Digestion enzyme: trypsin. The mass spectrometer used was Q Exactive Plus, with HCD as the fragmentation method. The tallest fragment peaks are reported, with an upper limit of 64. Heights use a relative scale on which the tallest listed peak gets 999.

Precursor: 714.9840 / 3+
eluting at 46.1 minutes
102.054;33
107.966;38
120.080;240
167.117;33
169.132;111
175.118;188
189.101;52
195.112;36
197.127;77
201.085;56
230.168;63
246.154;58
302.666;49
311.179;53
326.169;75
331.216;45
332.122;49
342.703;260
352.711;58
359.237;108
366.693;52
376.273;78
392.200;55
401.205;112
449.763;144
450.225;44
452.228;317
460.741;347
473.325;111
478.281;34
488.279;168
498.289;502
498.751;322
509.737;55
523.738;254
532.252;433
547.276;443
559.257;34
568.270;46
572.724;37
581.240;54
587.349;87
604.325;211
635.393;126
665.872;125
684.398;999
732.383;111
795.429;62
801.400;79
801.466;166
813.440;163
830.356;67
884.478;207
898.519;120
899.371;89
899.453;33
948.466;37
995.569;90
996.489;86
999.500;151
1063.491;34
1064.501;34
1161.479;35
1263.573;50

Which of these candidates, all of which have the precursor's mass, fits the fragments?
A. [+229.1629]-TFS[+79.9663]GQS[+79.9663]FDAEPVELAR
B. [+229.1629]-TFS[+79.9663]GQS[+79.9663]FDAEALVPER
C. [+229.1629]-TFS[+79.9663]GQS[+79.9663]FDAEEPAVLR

A, sequence [+229.1629]-TFS[+79.9663]GQS[+79.9663]FDAEPVELAR. Looking at matched b and y ions, we get 13 for A, 9 for B and 9 for C.

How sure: 0.99
Peaks accounted for: y1 = 175.118, y2 = 246.154, y3 = 359.237, y4 = 488.279, y5 = 587.349, y6 = 684.398, y6 2+ = 342.703, y7 = 813.440, y8 = 884.478, y9 = 999.500, b1 = 331.216, b2 = 478.281, b5 = 830.356, y7-H2O = 795.429, b4-H3PO4 = 604.325, b5-H3PO4 = 732.383, b6-H3PO4 = 899.371, b8-H3PO4 = 1161.479, internal-EPV = 326.169, imm(E) = 102.054, imm(F) = 120.080, tag ion = 230.168